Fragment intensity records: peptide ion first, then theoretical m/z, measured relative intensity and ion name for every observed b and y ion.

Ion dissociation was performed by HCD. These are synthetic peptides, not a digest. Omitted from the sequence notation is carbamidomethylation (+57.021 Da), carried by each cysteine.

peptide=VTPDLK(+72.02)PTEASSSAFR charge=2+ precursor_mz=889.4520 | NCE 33
175.1190 , 11 y1
201.1234 , 6 b2
298.1761 , 3 b3
413.2031 , 3 b4
526.2871 , 18 b5
526.7540 , 2 y10(2+)
567.2885 , 2 y5
626.8120 , 2 y11(2+)
654.3206 , 2 y6
725.3577 , 6 y7
789.3939 , 5 y14(2+)
839.9178 , 1 y15(2+)
854.4003 , 3 y8
955.4479 , 4 y9
1052.5007 , 100 y10
1252.6168 , 14 y11
1365.7009 , 4 y12
1480.7278 , 2 y13
1577.7805 , 4 y14

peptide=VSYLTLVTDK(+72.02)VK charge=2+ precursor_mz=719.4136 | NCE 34
147.1128 , 24 y1
187.1077 , 11 b2
246.1812 , 7 y2
350.1711 , 16 b3
446.2973 , 22 y3
463.2551 , 3 b4
561.3243 , 21 y4
564.3028 , 5 b5
662.3719 , 54 y5
761.4404 , 67 y6
874.5244 , 49 y7
975.5721 , 100 y8
1088.6561 , 27 y9
1251.7195 , 7 y10
1338.7515 , 8 y11

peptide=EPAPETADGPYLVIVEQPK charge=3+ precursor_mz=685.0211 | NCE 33
147.1128 , 7 y1
227.1026 , 11 b2
244.1656 , 65 y2
298.1397 , 7 b3
372.2242 , 11 y3
395.1925 , 2 b4
501.2667 , 31 y4
524.2351 , 2 b5
600.3351 , 76 y5
625.2828 , 4 b6
696.3199 , 5 b7
713.4192 , 100 y6
811.3469 , 7 b8
812.4876 , 55 y7
868.3683 , 68 b9
925.5717 , 17 y8
1088.6350 , 5 y9
1128.4844 , 49 b11
1241.5685 , 17 b12
1340.6368 , 4 b13

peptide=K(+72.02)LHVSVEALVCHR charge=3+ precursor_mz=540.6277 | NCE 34
175.1190 , 100 y1
312.1779 , 18 y2
314.2074 , 26 b2
442.7240 , 49 y7(2+)
451.2664 , 34 b3
550.3348 , 23 b4
637.3668 , 18 b5
736.4352 , 18 b6
865.4778 , 33 b7
884.4407 , 8 y7
936.5149 , 64 b8

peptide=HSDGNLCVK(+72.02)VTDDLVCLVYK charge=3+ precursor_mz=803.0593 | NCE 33
147.1128 , 48 y1
225.0982 , 16 b2
310.1761 , 90 y2
312.6404 , 27 b6(2+)
340.1252 , 9 b3
397.1466 , 6 b4
409.2445 , 37 y3
511.1895 , 58 b5
522.3286 , 38 y4
624.2736 , 100 b6

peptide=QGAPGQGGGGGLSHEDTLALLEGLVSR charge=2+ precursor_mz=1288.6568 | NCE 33
175.1190 , 21 y1
186.0873 , 6 b2
257.1244 , 8 b3
262.1510 , 16 y2
361.2194 , 12 y3
411.1987 , 6 b5
474.3035 , 3 y4
531.3250 , 40 y5
660.3675 , 25 y6
773.4516 , 32 y7
820.4361 , 4 y15(2+)
886.5356 , 26 y8
957.5728 , 23 y9
962.5104 , 10 y19(2+)
991.0211 , 8 y20(2+)
1019.5318 , 20 y21(2+)
1070.6569 , 9 y10
1112.0718 , 6 y23(2+)
1160.5983 , 100 y24(2+)
1171.7045 , 41 y11
1196.1168 , 7 y25(2+)
1286.7314 , 23 y12
1415.7740 , 32 y13
1552.8330 , 25 y14
1639.8650 , 29 y15
1752.9491 , 5 y16
1809.9705 , 8 y17
1981.0349 , 5 y20

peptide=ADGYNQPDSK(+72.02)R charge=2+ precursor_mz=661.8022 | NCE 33
175.1190 , 35 y1
187.0713 , 7 b2
244.0928 , 12 b3
337.6770 , 2 y5(2+)
375.2350 , 3 y2
462.2671 , 20 y3
521.1990 , 4 b5
577.2940 , 7 y4
649.2576 , 3 b6
674.3468 , 100 y5
802.4053 , 19 y6
916.4483 , 31 y7
1136.5331 , 4 y9

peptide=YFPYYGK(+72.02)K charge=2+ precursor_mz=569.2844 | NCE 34
147.1128 , 26 y1
311.1390 , 13 b2
347.2289 , 21 y2
404.2504 , 36 y3
408.1918 , 2 b3
414.2185 , 41 y6(2+)
487.7527 , 2 y7(2+)
496.2316 , 2 b7(2+)
567.3137 , 73 y4
730.3770 , 44 y5
827.4298 , 100 y6
974.4982 , 2 y7
991.4560 , 3 b7

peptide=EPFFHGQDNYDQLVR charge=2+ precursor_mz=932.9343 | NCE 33
175.1190 , 21 y1
227.1026 , 3 b2
274.1874 , 5 y2
374.1711 , 4 b3
387.2714 , 4 y3
515.3300 , 45 y4
521.2394 , 3 b4
630.3569 , 6 y5
658.2984 , 5 b5
672.8182 , 34 y11(2+)
715.3198 , 2 b6
746.3524 , 9 y12(2+)
793.4203 , 6 y6
819.8866 , 2 y13(2+)
843.3784 , 1 b7
868.4130 , 8 y14(2+)
907.4632 , 27 y7
958.4053 , 1 b8
1022.4902 , 17 y8
1072.4482 , 1 b9
1150.5487 , 14 y9
1207.5702 , 100 y10
1344.6292 , 36 y11
1350.5386 , 2 b11
1491.6975 , 9 y12
1638.7660 , 5 y13

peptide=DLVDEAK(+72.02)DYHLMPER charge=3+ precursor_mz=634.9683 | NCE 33
175.1190 , 79 y1
229.1183 , 100 b2
401.2143 , 84 y3
532.2548 , 79 y4
645.3389 , 39 y5
666.3243 , 43 y10(2+)
782.3978 , 46 y6
788.3590 , 69 y12(2+)
945.4611 , 32 y7
1060.4880 , 62 y8

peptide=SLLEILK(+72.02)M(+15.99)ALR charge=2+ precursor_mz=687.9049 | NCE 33
175.1190 , 59 y1
201.1234 , 17 b2
288.2030 , 30 y2
314.2074 , 15 b3
706.3916 , 84 y5
819.4757 , 100 y6
932.5598 , 36 y7
1061.6023 , 27 y8

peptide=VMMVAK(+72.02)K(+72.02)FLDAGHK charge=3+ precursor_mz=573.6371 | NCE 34
147.1128 , 11 y1
231.1162 , 92 b2
284.1717 , 22 y2
320.6743 , 2 y6(2+)
341.1932 , 21 y3
362.1566 , 22 b3
412.2303 , 59 y4
494.2665 , 4 y8(2+)
527.2573 , 58 y5
532.2622 , 3 b5
594.3246 , 24 y9(2+)
629.8431 , 18 y10(2+)
640.3413 , 42 y6
679.3774 , 10 y11(2+)
732.3783 , 4 b6
744.8976 , 7 y12(2+)
787.4097 , 100 y7
987.5258 , 85 y8
1187.6418 , 27 y9
1258.6790 , 47 y10
1357.7474 , 6 y11

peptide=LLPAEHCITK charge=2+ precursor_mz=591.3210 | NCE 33
147.1128 , 5 y1
227.1754 , 6 b2
248.1605 , 6 y2
329.6707 , 1 y5(2+)
361.2445 , 1 y3
394.1920 , 1 y6(2+)
429.7105 , 7 y7(2+)
478.2369 , 100 y8(2+)
521.2752 , 7 y4
534.7789 , 2 y9(2+)
658.3341 , 12 y5
661.3668 , 1 b6
787.3767 , 14 y6
821.3975 , 1 b7
858.4138 , 16 y7
955.4666 , 43 y8
1068.5507 , 1 y9